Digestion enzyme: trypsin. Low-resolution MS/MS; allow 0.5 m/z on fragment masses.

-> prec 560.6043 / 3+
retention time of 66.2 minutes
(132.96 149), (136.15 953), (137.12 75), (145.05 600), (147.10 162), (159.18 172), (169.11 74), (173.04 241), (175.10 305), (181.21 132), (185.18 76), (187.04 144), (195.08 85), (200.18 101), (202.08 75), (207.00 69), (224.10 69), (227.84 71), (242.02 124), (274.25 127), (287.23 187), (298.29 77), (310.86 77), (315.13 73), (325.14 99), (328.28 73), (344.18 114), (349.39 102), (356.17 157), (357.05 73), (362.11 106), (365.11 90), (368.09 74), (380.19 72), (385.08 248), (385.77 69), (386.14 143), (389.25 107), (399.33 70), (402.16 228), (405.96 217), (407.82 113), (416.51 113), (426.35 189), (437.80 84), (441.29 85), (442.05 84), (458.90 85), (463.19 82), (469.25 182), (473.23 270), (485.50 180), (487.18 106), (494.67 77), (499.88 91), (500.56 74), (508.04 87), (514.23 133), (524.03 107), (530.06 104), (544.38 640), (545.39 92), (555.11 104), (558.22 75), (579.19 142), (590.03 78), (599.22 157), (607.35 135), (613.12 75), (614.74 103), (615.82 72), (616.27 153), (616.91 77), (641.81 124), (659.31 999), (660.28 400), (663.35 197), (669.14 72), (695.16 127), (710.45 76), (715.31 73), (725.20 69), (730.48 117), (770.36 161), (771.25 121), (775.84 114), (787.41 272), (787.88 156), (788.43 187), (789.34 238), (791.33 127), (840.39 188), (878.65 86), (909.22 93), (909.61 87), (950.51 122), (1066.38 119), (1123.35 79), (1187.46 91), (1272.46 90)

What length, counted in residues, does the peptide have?
16 residues long.

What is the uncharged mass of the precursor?
With 1.00728 as the proton mass, (m/z − 1.00728) × 3 = 1678.791 Da.

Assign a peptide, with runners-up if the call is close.
TASGGIENYQDAAQVR - very high

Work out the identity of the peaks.
136.15 → imm Y
145.05 → a2
173.04 → b2
175.10 → y1
274.25 → y2
402.16 → y3
469.25 → b6-H2O
473.23 → y4
487.18 → b6
544.38 → y5
545.39 → y5 isotope
616.27 → b7
659.31 → y6
660.28 → y6 isotope
770.36 → y7-NH3
787.41 → y7
950.51 → y8

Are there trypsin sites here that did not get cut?
It has none.